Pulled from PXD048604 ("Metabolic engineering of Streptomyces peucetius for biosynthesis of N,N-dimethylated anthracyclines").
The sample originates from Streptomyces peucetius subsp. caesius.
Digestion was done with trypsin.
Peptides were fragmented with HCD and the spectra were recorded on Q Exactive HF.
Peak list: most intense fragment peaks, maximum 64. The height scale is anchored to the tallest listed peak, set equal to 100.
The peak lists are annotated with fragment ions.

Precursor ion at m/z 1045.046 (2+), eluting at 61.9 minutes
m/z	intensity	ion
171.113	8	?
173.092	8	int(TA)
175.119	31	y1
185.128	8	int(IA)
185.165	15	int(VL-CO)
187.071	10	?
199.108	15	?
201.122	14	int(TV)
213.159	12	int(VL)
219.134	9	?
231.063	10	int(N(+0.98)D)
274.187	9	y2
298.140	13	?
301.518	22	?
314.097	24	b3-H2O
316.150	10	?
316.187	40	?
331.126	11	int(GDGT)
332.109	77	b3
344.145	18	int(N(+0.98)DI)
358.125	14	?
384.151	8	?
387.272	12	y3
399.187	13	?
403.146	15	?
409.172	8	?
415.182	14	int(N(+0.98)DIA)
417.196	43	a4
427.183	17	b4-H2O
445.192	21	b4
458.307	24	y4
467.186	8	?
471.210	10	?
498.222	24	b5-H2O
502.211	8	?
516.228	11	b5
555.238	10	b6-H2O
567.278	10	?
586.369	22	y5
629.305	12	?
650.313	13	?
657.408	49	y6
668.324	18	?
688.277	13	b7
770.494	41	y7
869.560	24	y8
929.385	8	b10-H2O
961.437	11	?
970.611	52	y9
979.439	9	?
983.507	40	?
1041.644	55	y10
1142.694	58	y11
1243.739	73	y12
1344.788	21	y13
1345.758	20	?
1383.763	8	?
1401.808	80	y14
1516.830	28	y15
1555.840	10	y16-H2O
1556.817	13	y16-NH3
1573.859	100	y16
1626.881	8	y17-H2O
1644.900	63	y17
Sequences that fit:
  TN(+0.98)DIAGDGTTTATVLAQALVR 98%
Chemical formula: C87H149N25O34; Calculated monoisotopic mass: 2088.0699 Da; Intensity explained: 76%; Bond coverage: 18 of 20; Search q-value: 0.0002; Species: Streptomyces peucetius; Measured neutral mass: 2088.077 Da; Order taken from the database: T1-D3